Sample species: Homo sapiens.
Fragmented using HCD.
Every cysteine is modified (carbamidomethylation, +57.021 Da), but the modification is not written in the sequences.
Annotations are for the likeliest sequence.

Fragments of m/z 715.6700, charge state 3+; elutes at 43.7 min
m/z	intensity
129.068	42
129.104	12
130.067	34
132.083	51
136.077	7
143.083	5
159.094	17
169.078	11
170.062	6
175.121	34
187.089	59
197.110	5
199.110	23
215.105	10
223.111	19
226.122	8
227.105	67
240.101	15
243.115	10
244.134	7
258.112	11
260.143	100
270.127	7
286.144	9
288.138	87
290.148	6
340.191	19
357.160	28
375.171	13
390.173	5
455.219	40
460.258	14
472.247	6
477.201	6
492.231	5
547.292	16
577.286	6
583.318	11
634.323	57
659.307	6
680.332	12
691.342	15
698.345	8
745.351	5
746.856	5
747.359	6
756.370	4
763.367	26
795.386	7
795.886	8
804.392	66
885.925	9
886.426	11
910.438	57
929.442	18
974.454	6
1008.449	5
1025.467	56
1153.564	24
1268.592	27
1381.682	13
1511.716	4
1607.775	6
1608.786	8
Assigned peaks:
* 175.121 = y1
* 290.148 = y2
* 460.258 = y4
* 547.292 = y5
* 634.323 = y6
* 763.367 = y7
* 910.438 = y8
* 1025.467 = y9
* 1153.564 = y10
* 577.286 = y10^2
* 1268.592 = y11
* 1381.682 = y12
* 691.342 = y12^2
* 1607.775 = y14
* 804.392 = y14^2
* 885.925 = y15^2
* 929.442 = y16^2
* 288.138 = b2
* 375.171 = b3
* 745.351 = y7-18
* 1008.449 = y9-17
* 746.856 = y13-18^2
* 795.386 = y14-18^2
* 270.127 = b2-18
* 357.160 = b3-18
* 260.143 = a2
* 199.110 = internal PE-28
* 227.105 = internal PE
* 244.134 = internal DK
* 286.144 = internal GLD
* 340.191 = internal PEI
* 390.173 = internal YPE
* 455.219 = internal PEID
* 472.247 = internal IDKD
* 477.201 = internal SYPE
* 583.318 = internal PEIDK
* 698.345 = internal PEIDKD
* 136.077 = immonium Y
* 159.094 = immonium W
* 747.359 = y13-18^2 isotope
* 795.886 = y14-18^2 isotope
* 886.426 = y15^2 isotope
* 1608.786 = y14 isotope
Putative IDs: {"TWSYPEIDKDFESSGLDR": 0.99}
PTMs: none
Formula: C95H137N23O34
Error: +8.5 ppm
Source protein: Tubulin-specific chaperone C (TBCC, Q15814)
Protein positions: 293-310
Species: Homo sapiens
Precursor neutral mass: 2143.988 Da
Order taken from the database: T1-W2, P5-E6, G15-L16